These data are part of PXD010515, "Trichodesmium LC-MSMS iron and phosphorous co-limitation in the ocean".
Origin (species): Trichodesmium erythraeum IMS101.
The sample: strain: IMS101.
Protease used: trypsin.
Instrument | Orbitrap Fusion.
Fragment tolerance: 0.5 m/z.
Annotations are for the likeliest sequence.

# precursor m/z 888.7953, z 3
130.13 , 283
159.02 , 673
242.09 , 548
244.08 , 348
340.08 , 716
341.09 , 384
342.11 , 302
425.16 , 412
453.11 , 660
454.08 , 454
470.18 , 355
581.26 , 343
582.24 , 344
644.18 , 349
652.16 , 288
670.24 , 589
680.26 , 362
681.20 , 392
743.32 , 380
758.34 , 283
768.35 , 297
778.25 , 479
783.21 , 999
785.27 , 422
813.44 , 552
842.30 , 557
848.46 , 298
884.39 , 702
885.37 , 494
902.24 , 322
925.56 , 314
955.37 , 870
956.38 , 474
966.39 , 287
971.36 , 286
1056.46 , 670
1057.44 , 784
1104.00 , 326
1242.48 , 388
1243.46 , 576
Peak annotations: 244.08 y2 | 670.24 y6 | 783.21 y7 | 884.39 y8 | 955.37 y9 | 1056.46 y10 | 1242.48 y11 | 842.30 y15++ | 340.08 b3 | 453.11 b4 | 581.26 b5 | 680.26 b6 | 130.13 y1-NH3 | 652.16 y6-H2O | 159.02 imm. W | 885.37 y8 isotope | 956.38 y9 isotope
Peptide: (pyro)-QEVIQVSSKPMIVWTATLSSDHPK
Certainty: confident
Other candidates: none close
PTMs: cyclisation to pyroglutamate on the N-terminus
Chemical formula: C119H190N30O37S
Calculated monoisotopic mass: 2663.3629 Da
Error: +0.4 ppm
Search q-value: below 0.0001
Protein's organism: Trichodesmium erythraeum
Measured neutral mass: 2663.364 Da
Residues the ladder does not order: Q1-V3, S7-K9, P10-V13, S19-H22, P23-K24